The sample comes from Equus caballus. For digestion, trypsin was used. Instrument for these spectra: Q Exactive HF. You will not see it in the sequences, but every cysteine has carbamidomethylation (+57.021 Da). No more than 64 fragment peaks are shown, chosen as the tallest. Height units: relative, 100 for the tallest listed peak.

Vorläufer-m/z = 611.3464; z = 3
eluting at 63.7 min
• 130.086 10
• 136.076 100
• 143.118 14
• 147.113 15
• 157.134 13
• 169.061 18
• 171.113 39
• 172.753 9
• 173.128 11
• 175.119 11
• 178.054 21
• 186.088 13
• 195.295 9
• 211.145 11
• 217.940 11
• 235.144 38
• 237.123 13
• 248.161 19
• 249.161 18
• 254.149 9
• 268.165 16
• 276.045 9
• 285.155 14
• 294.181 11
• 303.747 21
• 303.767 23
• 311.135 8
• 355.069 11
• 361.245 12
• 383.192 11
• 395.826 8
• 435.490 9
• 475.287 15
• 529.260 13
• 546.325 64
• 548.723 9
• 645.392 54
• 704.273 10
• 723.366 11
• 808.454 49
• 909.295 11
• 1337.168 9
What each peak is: 147.113 (y(1) +K); 248.161 (y(2) +T); 361.245 (y(3) +L); 475.287 (y(4) +N); 546.325 (y(5) +A); 645.392 (y(6) +V); 808.454 (y(7) +Y); 171.113 (b(2) +VA); 529.260 (b(5) +EQT); 130.086 (y(1)-NH3); 143.118 (a(2)); 186.088 (internal AN); 211.145 (internal PL); 285.155 (internal VAN); 136.076 (immonium Y)
Best match: VAEQTPLTALYVANLTK
Confidence: 0.99
Modifications: none
Molecular formula: C83H138N20O26
Calculated monoisotopic mass: 1831.0091 Da
Precursor error: +4.5 ppm
Matched intensity: 55%
Bond coverage: 9 of 16
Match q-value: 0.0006
Precursor neutral mass: 1831.017 Da
Order not shown by the fragments: V1-A2, E3-T5, P6-L10